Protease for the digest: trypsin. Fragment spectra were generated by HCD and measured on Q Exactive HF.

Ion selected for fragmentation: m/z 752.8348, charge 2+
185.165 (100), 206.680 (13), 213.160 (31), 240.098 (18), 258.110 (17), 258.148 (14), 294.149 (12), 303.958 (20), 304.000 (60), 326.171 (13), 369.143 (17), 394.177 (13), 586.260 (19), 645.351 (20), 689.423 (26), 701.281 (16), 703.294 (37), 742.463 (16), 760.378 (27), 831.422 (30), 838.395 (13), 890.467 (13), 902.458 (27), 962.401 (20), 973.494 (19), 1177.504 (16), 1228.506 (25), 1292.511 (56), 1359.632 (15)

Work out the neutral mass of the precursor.
The neutral mass is 1503.655 Da, from (m/z − 1.00728) × 2.

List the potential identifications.
  LVDSQNFDEYM[+15.9949]K	firm, 99%

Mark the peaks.
185.17: a2 | 1292.51: y10 | 213.16: b2 | 962.40: y7 | 586.26: y4 | 1177.50: y9 | 701.28: y5 | 294.15: y2
Another precursor seems to contribute: EQESTQPVEAGEAAADGQAIEK, 3+, precursor 753.35. Ions: 258.11: b2 | 703.29: b6 | 831.42: y8 | 902.46: y9 | 973.49: y10